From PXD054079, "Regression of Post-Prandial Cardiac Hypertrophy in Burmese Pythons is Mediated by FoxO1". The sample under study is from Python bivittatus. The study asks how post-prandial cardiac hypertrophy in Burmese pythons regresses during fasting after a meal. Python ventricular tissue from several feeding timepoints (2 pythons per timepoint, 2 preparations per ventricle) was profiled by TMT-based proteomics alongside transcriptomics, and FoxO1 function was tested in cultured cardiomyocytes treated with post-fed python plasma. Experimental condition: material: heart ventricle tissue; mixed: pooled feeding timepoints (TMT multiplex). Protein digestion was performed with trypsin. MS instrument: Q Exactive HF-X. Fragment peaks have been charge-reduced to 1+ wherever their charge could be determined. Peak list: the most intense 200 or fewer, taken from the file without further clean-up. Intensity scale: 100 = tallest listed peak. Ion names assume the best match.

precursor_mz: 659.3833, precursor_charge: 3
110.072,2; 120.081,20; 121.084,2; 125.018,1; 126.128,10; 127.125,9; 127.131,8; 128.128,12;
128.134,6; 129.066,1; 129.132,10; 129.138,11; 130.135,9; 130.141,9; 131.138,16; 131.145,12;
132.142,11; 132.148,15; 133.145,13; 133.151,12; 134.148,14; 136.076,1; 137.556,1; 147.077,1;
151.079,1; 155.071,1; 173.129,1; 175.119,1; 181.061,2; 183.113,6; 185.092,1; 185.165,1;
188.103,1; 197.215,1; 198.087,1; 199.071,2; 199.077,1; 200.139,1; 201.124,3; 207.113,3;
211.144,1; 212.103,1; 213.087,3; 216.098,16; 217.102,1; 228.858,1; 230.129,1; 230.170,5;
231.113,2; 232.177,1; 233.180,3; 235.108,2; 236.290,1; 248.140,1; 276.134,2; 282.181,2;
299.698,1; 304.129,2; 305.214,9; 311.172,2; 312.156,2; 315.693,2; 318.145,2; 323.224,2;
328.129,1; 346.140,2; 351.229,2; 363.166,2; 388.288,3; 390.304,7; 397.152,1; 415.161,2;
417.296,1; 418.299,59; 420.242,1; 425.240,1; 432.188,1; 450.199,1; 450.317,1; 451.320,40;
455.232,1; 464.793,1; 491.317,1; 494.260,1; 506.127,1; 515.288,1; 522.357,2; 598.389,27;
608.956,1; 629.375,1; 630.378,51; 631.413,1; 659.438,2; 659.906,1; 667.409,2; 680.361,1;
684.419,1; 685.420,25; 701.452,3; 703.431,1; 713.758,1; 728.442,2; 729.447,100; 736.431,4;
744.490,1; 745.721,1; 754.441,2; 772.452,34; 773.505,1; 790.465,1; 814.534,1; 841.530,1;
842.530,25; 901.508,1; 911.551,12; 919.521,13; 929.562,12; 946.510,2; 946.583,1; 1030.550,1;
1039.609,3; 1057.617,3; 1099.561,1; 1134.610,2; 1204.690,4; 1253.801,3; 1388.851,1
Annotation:
y1 +K[TMTpro]: 451.320
y2 +F: 598.389
y2++: 299.698
y3 +S: 685.420
y4 +S: 772.452
y5 +F: 919.521
y7 +SQ: 1134.610
b1 +[TMTpro]-I: 418.299
b3 +PD: 630.378
b4 +V: 729.447
b5 +I: 842.530
b6 +S: 929.562
b7 +Q: 1057.617
b8 +F: 1204.690
y3-H2O: 667.409
y4-H2O: 754.441
y5-H2O: 901.508
y6-NH3: 1030.550
y6-H2O++: 515.288
b6-H2O: 911.551
b7-H2O: 1039.609
a1: 390.304
a4: 701.452
a5: 814.534
int. IS-CO: 173.129
int. IS-H2O: 183.113
int. PD-CO: 185.092
int. SQ-CO: 188.103
int. SQ-H2O: 198.087
int. IS: 201.124
int. FS-CO: 207.113
int. PD: 213.087
int. SQ: 216.098
int. FS: 235.108
int. QF-CO: 248.140
int. QF: 276.134
int. PDV: 312.156
int. SQF: 363.166
int. PDVI: 425.240
int. SQFS: 450.199
immonium F: 120.081
whole tag: 305.214
reporter: 126.128
reporter: 127.125
reporter: 127.131
reporter: 128.128
reporter: 128.134
reporter: 129.132
reporter: 129.138
reporter: 130.135
reporter: 130.141
reporter: 131.138
reporter: 131.145
reporter: 132.142
reporter: 132.148
reporter: 133.145
reporter: 133.151
reporter: 134.148
immonium F iso1: 121.084
int. SQ iso1: 217.102
Top hit: [TMTpro]-IPDVISQFSSFK[TMTpro]
Probability: 0.99
Modified residues: a TMTpro tag on the N-terminus and a TMTpro tag on K12; Molecular formula: C80[13C]14H148N16[15N]4O25; Error: +0.3 ppm; Explained intensity: 88%; Bonds covered: 10 of 11; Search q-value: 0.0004; Protein match: HCLS1-binding protein 3 (HS1BP3, A0A9F2R6C3); Organism: Python bivittatus; Measured neutral mass: 1975.128 Da